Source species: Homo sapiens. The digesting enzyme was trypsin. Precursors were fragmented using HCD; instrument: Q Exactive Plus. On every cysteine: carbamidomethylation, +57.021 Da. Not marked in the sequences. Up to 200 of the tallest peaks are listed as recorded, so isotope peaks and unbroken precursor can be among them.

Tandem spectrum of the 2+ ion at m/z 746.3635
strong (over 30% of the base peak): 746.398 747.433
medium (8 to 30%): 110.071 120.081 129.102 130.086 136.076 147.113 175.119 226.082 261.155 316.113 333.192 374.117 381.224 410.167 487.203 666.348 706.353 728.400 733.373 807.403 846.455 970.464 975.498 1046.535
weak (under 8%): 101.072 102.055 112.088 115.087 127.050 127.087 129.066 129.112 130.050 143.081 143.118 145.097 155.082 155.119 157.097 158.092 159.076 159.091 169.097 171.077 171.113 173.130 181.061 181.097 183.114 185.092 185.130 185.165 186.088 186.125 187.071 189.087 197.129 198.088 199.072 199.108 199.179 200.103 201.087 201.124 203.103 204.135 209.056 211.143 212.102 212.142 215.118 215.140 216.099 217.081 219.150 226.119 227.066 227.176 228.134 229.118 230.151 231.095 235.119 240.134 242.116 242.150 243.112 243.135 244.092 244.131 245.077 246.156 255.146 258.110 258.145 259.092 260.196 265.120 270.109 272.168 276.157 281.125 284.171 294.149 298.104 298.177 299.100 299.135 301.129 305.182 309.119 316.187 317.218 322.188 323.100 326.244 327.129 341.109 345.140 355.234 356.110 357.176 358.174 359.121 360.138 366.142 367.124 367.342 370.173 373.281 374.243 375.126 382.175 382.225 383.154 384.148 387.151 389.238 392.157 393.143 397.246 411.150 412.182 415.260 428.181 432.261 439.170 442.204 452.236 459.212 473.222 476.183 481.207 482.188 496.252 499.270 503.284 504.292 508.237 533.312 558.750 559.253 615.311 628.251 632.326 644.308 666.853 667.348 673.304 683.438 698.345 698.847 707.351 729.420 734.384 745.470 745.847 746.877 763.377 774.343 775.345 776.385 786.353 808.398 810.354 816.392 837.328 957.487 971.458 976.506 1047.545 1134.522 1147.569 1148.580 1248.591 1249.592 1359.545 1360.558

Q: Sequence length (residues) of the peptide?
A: 13 residues in total.

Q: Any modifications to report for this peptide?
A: No.

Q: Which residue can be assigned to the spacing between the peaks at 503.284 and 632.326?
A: The observed gap, 129.042, agrees with the residue mass of glutamate (E), 129.043.

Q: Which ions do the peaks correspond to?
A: {"102.055": "a1", "129.102": "y1-H2O", "130.086": "y1-NH3", "147.113": "y1", "216.099": "a2", "226.082": "b2-H2O", "227.066": "b2-NH3", "244.092": "b2", "244.131": "y2-NH3", "261.155": "y2", "327.129": "b3-H2O", "345.140": "b3", "357.176": "int. EIN", "360.138": "int. TEE", "374.243": "y3", "428.181": "b4-H2O", "473.222": "int. ELTE", "503.284": "y4", "504.292": "y4 iso1", "628.251": "b6-H2O", "632.326": "y5", "733.373": "y6", "846.455": "y7", "957.487": "y8-H2O", "975.498": "y8", "976.506": "y8 iso1", "1046.535": "y9", "1047.545": "y9 iso1"}

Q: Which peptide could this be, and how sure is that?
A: ENTTAELTEEINK (99%)